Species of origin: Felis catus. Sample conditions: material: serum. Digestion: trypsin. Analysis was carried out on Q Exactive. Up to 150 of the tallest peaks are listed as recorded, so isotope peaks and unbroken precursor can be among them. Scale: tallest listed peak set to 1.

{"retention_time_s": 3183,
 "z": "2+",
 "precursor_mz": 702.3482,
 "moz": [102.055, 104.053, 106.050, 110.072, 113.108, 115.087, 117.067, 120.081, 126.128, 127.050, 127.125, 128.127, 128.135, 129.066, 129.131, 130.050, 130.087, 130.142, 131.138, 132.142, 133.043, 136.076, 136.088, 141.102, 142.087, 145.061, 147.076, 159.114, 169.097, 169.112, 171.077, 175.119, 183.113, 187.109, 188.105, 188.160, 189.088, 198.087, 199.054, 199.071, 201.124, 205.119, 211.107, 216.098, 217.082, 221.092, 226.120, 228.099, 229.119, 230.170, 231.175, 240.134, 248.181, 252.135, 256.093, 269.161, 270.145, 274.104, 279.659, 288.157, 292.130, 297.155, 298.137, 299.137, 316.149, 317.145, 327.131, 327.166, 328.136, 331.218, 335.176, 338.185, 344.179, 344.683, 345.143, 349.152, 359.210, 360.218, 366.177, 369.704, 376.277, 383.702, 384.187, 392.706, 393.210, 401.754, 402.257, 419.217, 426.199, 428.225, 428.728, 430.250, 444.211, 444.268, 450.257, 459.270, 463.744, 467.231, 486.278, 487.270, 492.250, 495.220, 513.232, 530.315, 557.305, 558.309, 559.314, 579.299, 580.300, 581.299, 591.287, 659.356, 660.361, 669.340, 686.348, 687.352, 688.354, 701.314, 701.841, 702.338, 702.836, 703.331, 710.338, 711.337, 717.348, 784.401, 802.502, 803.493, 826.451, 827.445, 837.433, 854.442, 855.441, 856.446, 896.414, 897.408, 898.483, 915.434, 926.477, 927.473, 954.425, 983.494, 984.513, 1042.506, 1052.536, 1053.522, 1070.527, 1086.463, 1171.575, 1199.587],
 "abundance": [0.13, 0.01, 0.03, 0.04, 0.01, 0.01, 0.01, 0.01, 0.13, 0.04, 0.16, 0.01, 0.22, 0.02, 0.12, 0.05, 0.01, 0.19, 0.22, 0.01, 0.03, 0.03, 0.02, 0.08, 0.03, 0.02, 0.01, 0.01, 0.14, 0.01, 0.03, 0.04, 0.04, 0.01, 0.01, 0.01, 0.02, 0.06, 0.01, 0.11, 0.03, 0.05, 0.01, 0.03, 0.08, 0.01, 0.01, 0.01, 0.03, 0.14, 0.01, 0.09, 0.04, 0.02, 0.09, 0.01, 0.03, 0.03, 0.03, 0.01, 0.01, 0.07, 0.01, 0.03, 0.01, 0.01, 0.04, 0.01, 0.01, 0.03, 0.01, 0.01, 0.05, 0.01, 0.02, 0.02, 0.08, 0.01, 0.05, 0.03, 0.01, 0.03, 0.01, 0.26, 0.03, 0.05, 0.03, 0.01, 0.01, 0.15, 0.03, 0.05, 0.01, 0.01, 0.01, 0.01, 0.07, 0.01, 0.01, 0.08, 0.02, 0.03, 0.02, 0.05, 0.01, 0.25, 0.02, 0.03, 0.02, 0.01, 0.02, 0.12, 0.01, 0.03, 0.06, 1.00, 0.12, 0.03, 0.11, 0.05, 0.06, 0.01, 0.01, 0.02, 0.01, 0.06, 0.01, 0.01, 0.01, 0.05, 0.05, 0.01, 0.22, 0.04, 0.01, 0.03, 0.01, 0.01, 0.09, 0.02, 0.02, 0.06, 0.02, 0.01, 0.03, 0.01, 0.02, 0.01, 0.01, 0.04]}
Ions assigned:
- y1 +S, 106.050
- y2 +V, 205.119
- y8, 717.348
- b1 +(+229.16)-E, 359.210
- b2 +A, 430.250
- b3 +G, 487.270
- b4 +A, 558.309
- b5 +E, 687.352
- b6 +P, 784.401
- b7 +A, 855.441
- b8 +A, 926.477
- b9 +G, 983.494
- b10 +S, 1070.527
- b11 +E, 1199.587
- y2-H2O, 187.109
- y3-H2O, 316.149
- b5-H2O, 669.340
- b7-H2O, 837.433
- b10-H2O, 1052.536
- a1, 331.218
- a3, 459.270
- a4, 530.315
- a5, 659.356
- a7, 827.445
- a8, 898.483
- a11, 1171.575
- internal GS-CO, 117.067
- internal GS-H2O, 127.050
- internal AG, 129.066
- internal PA-CO, 141.102
- internal GS, 145.061
- internal PA, 169.097
- internal SE-CO, 189.088
- internal AGS-H2O, 198.087
- internal SE-H2O, 199.071
- internal EV-CO, 201.124
- internal EV-H2O, 211.107
- internal AGS, 216.098
- internal SE, 217.082
- internal EV, 229.119
- internal PAA, 240.134
- internal GSE-H2O, 256.093
- internal GSE, 274.104
- internal PAAG, 297.155
- internal AEP, 298.137
- internal AGSE, 345.143
- internal PAAGS, 384.187
- internal PAAGSE, 513.232
- imm(E), 102.055
- cleaved tag, 230.170
- reporter ion, 126.128
- reporter ion, 127.125
- reporter ion, 128.127
- reporter ion, 128.135
- reporter ion, 129.131
- reporter ion, 130.142
- reporter ion, 131.138
- reporter ion M+1, 132.142
- cleaved tag M+1, 231.175
- b4 M+1, 559.314
- a5 M+1, 660.361
- b5 M+1, 688.354
- b7 M+1, 856.446
- b8 M+1, 927.473
Likeliest peptide: (+229.16)-EAGAEPAAGSEVS
ID confidence: 99%
Modified residues: a TMT 6/10/11-plex tag on the N-terminus; Chemical formula: C55[13C]4H95N14[15N]O24; Error: +2.8 ppm; Backbone bonds with an ion: 12 of 12; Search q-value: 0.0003; Observed mass: 1402.682 Da; Order taken from the database: none